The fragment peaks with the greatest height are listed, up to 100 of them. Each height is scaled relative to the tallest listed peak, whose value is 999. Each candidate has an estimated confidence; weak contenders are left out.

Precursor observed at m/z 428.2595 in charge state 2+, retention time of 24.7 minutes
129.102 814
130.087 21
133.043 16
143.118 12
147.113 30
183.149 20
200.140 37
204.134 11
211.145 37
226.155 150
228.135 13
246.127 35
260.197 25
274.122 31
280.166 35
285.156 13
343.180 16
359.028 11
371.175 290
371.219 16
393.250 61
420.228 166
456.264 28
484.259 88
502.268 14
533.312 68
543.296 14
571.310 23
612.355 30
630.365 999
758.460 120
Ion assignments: {"630.365": "y5", "129.102": "y1-H2O", "371.175": "internal PLC(cam)", "420.228": "y3", "226.155": "b2", "758.460": "y6", "484.259": "internal PLC(cam)I", "533.312": "y4", "211.145": "internal PL", "246.127": "internal LC(cam)-CO", "274.122": "internal LC(cam)", "147.113": "y1", "260.197": "y2", "130.087": "y1-NH3", "183.149": "internal PL-CO", "371.219": "y6-NH3²⁺", "133.043": "imm C(cam)"}
Proposed peptides:
1. PKPLC(cam)IK - secure
PTMs: carbamidomethylation on C5 | Matched intensity: 90% | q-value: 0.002 | From protein: Allergen Api m 6.03 / Api m 6.04 (P83563) | Organism: Apis mellifera | Measured neutral mass: 854.504 Da | Cleavage: one end was not made by the enzyme | Residues the ladder does not order: none

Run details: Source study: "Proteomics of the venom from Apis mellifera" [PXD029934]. Organism: Apis mellifera. The sample: material: crude venom. The protein sample was treated with trypsin for digestion. The experiment used Q Exactive HF-X as its mass spectrometer.